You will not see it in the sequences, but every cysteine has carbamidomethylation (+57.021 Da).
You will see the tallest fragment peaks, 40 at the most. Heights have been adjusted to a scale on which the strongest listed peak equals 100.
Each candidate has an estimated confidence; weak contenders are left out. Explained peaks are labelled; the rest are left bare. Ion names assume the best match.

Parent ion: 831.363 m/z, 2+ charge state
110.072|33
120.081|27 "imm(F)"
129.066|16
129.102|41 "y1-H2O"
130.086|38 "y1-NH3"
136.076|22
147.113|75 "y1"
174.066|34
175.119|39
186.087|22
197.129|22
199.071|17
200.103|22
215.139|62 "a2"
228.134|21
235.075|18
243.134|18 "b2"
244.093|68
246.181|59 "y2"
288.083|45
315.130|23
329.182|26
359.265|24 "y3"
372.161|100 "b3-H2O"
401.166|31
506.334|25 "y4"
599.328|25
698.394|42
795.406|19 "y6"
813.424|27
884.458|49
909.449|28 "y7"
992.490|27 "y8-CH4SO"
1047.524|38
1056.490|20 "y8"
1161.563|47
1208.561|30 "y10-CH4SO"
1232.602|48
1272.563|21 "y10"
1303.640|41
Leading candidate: EIM(ox)SEM(ox)NCEFIVK (confidence 99%)
Mods: oxidation on M3 and oxidation on M6
Theoretical neutral mass: 1660.7147 Da
Share of listed intensity explained: 44%
Bond coverage: 9 of 12
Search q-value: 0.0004

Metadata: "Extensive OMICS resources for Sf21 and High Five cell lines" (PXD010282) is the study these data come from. The study covers Spodoptera frugiperda and Trichoplusia ni. Experimental condition: strain: Sf21; material: cells; extract: tryptic peptides, high pH reversed-phase prefractionated; method: MaxQuant Andromeda peak list, HCD FTMS. Protease: trypsin. These are deconvoluted peaks, so an ion of higher charge, the precursor included, can appear at its 1+ m/z.